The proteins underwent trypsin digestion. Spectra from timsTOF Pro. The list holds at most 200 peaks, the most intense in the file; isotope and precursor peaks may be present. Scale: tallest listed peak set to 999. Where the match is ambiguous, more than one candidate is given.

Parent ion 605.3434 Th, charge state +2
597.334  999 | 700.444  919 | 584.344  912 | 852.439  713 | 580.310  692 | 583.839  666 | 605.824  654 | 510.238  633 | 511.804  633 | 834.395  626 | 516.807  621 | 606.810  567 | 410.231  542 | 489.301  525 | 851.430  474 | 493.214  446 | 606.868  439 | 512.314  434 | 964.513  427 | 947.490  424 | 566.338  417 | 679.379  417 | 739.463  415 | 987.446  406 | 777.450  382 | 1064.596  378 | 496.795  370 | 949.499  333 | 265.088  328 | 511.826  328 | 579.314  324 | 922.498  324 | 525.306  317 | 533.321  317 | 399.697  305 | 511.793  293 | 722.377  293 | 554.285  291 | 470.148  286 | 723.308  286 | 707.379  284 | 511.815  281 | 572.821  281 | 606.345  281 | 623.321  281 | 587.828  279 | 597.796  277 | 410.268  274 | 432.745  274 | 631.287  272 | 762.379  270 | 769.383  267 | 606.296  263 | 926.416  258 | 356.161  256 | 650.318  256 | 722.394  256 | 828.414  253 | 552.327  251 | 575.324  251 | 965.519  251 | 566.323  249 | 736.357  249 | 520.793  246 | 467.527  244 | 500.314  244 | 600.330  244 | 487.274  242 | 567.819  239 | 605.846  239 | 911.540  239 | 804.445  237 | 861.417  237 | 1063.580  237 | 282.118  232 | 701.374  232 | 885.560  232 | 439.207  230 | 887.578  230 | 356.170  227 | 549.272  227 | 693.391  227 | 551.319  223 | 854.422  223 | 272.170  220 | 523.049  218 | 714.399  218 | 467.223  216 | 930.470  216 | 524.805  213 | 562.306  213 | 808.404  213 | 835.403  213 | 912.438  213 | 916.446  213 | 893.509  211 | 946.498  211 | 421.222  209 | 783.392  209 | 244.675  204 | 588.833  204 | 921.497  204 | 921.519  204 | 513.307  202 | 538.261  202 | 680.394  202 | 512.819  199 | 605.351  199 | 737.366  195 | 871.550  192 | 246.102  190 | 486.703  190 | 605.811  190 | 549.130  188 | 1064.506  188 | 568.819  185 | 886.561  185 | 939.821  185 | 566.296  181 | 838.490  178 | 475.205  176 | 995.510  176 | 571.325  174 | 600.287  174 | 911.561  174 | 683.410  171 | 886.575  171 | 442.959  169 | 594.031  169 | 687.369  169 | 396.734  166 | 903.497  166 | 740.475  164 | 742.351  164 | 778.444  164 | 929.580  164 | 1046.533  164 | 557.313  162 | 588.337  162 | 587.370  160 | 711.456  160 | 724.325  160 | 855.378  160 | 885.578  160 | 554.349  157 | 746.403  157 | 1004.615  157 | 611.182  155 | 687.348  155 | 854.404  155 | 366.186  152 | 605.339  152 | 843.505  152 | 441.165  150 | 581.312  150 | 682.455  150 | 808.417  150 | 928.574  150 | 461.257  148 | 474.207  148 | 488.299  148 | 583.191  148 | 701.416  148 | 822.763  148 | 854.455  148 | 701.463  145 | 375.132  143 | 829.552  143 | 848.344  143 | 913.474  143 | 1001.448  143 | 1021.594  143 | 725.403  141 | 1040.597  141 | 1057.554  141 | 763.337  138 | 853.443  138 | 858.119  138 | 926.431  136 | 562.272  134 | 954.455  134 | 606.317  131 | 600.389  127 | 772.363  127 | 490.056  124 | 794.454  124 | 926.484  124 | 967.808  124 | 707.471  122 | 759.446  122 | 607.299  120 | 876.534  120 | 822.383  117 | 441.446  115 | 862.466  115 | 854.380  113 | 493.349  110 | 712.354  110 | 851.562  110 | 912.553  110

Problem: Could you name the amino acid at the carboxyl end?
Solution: Residue: lysine (K).

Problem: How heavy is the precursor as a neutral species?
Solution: Evaluating 2 × (m/z − 1.00728) gives 1208.672 Da.

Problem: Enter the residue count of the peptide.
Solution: A total of 11 residues.

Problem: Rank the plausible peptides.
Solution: GSHGK(+43.01)IVELVK
Estimated confidence: 90%

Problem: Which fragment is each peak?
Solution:
| m/z | ion |
|---|---|
| 488.299 | y4 |
| 587.370 | y5 |
| 871.550 | y7 |
| 928.574 | y8 |
| 533.321 | y9(2+) |
| 282.118 | b3 |
| 510.238 | b5 |
| 623.321 | b6 |
| 722.394 | b7 |
| 851.430 | b8 |
| 964.513 | b9 |
| 1063.580 | b10 |
| 524.805 | y9-17(2+) |
| 493.214 | b5-17 |
| 946.498 | b9-18 |
| 947.490 | b9-17 |
| 929.580 | y8 M+1 |
| 965.519 | b9 M+1 |